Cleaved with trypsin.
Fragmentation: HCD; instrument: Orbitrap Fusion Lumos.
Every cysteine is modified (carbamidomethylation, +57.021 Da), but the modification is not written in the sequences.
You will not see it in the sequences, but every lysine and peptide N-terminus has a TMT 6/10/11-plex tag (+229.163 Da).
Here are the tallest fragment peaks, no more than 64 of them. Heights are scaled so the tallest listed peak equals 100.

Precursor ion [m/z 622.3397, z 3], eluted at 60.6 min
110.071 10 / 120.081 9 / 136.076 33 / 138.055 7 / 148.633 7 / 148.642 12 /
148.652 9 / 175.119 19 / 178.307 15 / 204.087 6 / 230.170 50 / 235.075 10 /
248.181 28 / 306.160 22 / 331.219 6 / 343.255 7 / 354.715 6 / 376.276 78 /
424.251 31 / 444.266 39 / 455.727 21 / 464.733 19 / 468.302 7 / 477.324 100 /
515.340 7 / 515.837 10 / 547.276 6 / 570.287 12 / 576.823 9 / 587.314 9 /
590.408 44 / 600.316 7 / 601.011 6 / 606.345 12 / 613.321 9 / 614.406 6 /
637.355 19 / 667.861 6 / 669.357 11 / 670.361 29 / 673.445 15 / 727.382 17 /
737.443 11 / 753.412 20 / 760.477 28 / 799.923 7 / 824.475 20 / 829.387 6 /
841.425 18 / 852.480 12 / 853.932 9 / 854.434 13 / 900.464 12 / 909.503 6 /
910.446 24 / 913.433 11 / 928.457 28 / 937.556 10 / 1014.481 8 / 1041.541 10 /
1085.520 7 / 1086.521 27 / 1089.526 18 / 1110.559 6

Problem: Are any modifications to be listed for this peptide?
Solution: Yes, it bears oxidation on M10.

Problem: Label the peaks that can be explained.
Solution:
ion	m/z
y1	376.28
y2	477.32
y3	590.41
y4	737.44
y5	824.48
y6	937.56
b2	444.27
b4	670.36
b5	727.38
b6	841.43
b7	928.46
b8	1041.54
y4-CH4SO	673.45
y5-CH4SO	760.48
b7-H2O	910.45
b9-H2O	1110.56
a7	900.46
parent-CH4SO+++	601.01
whole tag	230.17

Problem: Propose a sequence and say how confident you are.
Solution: DVPEGNSLSM[Oxidation]ITK
Estimated probability: 99%
Close rivals: nothing close

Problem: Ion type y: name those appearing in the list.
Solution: y1, y2, y3, y4, y5 and y6.

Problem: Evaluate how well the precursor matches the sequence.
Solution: The m/z calculates to 622.3412, so the error is -2.4 ppm.